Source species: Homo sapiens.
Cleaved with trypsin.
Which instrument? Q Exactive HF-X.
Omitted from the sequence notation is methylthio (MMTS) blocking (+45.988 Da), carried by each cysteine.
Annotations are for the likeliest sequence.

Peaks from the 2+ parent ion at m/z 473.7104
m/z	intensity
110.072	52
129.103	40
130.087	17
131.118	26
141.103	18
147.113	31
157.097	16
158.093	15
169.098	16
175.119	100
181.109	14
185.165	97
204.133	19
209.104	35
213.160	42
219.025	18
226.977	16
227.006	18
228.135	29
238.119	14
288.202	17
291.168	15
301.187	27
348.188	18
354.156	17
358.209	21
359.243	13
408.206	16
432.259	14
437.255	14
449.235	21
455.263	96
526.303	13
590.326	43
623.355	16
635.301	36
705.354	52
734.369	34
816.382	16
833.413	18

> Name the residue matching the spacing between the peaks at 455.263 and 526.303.
A gap of 71.040 fits alanine (A), residue mass 71.037.

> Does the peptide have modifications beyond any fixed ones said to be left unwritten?
No, none.

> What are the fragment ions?
147.113,y1
204.133,y2
301.187,y3
358.209,y4
455.263,y5
228.135,y5++
526.303,y6
623.355,y7
129.103,y1-H2O
130.087,y1-NH3
219.025,b2-H2O

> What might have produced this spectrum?
  CSSPAPGPGK | 99%